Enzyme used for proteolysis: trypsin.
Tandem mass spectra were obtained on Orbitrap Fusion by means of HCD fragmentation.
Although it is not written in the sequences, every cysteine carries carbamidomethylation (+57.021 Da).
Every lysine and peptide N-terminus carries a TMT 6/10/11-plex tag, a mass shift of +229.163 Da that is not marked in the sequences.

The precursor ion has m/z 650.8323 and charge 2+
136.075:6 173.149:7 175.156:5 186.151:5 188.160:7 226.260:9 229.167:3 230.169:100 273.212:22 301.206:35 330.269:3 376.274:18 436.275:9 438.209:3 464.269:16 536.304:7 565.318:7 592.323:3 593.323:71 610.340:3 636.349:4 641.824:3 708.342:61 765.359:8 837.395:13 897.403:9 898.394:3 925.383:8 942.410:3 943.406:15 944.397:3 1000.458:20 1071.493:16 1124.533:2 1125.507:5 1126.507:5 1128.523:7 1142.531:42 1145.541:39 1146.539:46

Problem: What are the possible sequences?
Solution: AYEDGCK
Confidence: very strong

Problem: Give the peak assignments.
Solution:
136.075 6 imm. Y
173.149 7 ?
175.156 5 ?
186.151 5 ?
188.160 7 ?
226.260 9 ?
229.167 3 ?
230.169 100 whole tag
273.212 22 a1
301.206 35 b1
330.269 3 ?
376.274 18 y1
436.275 9 a2
438.209 3 ?
464.269 16 b2
536.304 7 y2
565.318 7 a3
592.323 3 ?
593.323 71 ?
610.340 3 ?
636.349 4 ?
641.824 3 prec-18(2+)
708.342 61 b4
765.359 8 b5
837.395 13 y5
897.403 9 ?
898.394 3 ?
925.383 8 b6
942.410 3 ?
943.406 15 ?
944.397 3 ?
1000.458 20 y6
1071.493 16 ?
1124.533 2 ?
1125.507 5 ?
1126.507 5 ?
1128.523 7 ?
1142.531 42 ?
1145.541 39 ?
1146.539 46 ?

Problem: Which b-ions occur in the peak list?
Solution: b1, b2, b4, b5 and b6.

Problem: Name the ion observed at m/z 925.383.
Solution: At m/z 925.383: b6, corresponding to the first 6 residues (AYEDGC), charge 1+.

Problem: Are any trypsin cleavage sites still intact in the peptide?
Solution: None.